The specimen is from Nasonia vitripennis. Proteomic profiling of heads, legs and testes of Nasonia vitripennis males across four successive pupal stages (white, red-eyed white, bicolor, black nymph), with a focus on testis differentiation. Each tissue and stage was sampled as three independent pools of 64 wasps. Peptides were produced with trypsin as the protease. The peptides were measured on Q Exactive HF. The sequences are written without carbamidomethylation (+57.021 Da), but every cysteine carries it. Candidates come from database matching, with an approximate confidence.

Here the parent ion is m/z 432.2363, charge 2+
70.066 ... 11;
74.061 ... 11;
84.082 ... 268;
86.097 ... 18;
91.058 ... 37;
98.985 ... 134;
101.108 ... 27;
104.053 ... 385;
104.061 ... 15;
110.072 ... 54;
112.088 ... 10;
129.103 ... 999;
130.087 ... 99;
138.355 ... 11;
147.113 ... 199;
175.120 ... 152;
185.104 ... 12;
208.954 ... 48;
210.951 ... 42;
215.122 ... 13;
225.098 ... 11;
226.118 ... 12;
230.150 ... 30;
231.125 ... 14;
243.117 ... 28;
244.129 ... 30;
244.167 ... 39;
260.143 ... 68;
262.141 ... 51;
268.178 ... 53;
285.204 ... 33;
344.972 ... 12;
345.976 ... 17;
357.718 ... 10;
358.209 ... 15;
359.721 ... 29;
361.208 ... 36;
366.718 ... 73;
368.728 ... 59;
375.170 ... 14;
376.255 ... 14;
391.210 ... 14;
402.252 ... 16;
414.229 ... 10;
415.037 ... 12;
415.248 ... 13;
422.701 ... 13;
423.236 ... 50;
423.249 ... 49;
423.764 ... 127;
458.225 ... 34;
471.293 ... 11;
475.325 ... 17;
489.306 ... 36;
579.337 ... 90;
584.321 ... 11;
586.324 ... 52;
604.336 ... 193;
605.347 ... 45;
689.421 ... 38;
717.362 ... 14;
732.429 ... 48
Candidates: {"MKDKVDK": "99%"}
PTMs: none
Mass error: -0.2 ppm
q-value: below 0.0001
Protein: T-complex protein 1 subunit beta (A0A7M7LNN9)
Protein's organism: Nasonia vitripennis
Measured neutral mass: 862.458 Da
Order taken from the database: none
Peak assignments:
70.066 ... 11 ?;
74.061 ... 11 ?;
84.082 ... 268 imm K-NH3;
86.097 ... 18 ?;
91.058 ... 37 ?;
98.985 ... 134 ?;
101.108 ... 27 imm K;
104.053 ... 385 imm M;
104.061 ... 15 ?;
110.072 ... 54 ?;
112.088 ... 10 ?;
129.103 ... 999 y1-H2O;
130.087 ... 99 y1-NH3;
138.355 ... 11 ?;
147.113 ... 199 y1;
175.120 ... 152 ?;
185.104 ... 12 ?;
208.954 ... 48 ?;
210.951 ... 42 ?;
215.122 ... 13 ?;
225.098 ... 11 ?;
226.118 ... 12 ?;
230.150 ... 30 ?;
231.125 ... 14 ?;
243.117 ... 28 b2-NH3;
244.129 ... 30 y2-H2O;
244.167 ... 39 ?;
260.143 ... 68 b2;
262.141 ... 51 y2;
268.178 ... 53 ?;
285.204 ... 33 ?;
344.972 ... 12 ?;
345.976 ... 17 ?;
357.718 ... 10 ?;
358.209 ... 15 y6-NH3++;
359.721 ... 29 ?;
361.208 ... 36 y3;
366.718 ... 73 y6++;
368.728 ... 59 ?;
375.170 ... 14 b3;
376.255 ... 14 ?;
391.210 ... 14 ?;
402.252 ... 16 ?;
414.229 ... 10 ?;
415.037 ... 12 ?;
415.248 ... 13 ?;
422.701 ... 13 ?;
423.236 ... 50 precursor-H2O++;
423.249 ... 49 ?;
423.764 ... 127 ?;
458.225 ... 34 internal DKVD;
471.293 ... 11 y4-H2O;
475.325 ... 17 ?;
489.306 ... 36 y4;
579.337 ... 90 ?;
584.321 ... 11 b5-H2O;
586.324 ... 52 y5-H2O;
604.336 ... 193 y5;
605.347 ... 45 ?;
689.421 ... 38 ?;
717.362 ... 14 b6;
732.429 ... 48 y6